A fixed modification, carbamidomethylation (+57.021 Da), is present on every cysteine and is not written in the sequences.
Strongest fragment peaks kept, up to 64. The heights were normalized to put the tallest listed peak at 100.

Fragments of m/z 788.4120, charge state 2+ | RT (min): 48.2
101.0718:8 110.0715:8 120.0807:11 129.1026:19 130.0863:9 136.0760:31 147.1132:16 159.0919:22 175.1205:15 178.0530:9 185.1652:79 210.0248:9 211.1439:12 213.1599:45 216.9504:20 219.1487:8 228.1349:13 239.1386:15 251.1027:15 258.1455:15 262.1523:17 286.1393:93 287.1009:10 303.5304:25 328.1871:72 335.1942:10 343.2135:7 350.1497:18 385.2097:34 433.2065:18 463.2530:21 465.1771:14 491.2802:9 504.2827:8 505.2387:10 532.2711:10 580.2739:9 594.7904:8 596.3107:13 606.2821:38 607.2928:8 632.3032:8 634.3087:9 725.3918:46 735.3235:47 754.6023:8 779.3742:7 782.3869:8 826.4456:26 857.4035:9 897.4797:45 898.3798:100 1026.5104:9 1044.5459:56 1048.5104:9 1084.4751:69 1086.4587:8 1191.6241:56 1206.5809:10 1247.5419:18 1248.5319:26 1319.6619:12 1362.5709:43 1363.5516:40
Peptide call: ADVVFFATPHGVSTK
Probability: 0.99
PTMs: none
Theoretical neutral mass: 1574.8093 Da
Matched intensity: 32%
Backbone bonds with an ion: 9 of 14
Protein: N-acetyl-gamma-glutamyl-phosphate reductase (argC, A0ABT6TU42)
Measured neutral mass: 1574.809 Da
Peak labels:
| m/z | ion |
|---|---|
| 147.1132 | y1 |
| 335.1942 | y3 |
| 491.2802 | y5 |
| 725.3918 | y7 |
| 826.4456 | y8 |
| 897.4797 | y9 |
| 1044.5459 | y10 |
| 1191.6241 | y11 |
| 596.3107 | y11++ |
| 286.1393 | b3 |
| 385.2097 | b4 |
| 532.2711 | b5 |
| 129.1026 | y1-H2O |
| 130.0863 | y1-NH3 |
| 258.1455 | a3 |
| 504.2827 | a5 |
| 110.0715 | immonium H |
| 120.0807 | immonium F |
Looks chimeric with: VLDYWYETNESR (2+), giving y1 175.1205, b2 213.1599, y2 262.1523, b3 328.1871, y4 505.2387, y5 606.2821, y6 735.3235, y8 1084.4751

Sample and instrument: The origin of the sample is Cohnella sp. A xanthan-degrading Cohnella sp. isolate from spoiled food thickener was grown on LB, glucose mineral medium or xanthan mineral medium. Culture supernatant secretomes (three biological replicates per medium) were compared by label-free proteomics to find xanthan-induced enzymes, leading to the xanthanase CspXan9 and its novel CBM66 xanthan-binding module. Culture supernatants in LDS buffer, short NuPAGE run, in-gel trypsin digestion; nanoLC C18 110 min gradient on Q Exactive HF-X, positive DDA HCD; MaxQuant LFQ. Recorded for this sample: strain: 56 VKM B-36720; genome: JAZDQE000000000; material: culture supernatant (secretome); extract: in-gel tryptic digest. Digestion was done with trypsin. The technique used to fragment the peptides was HCD.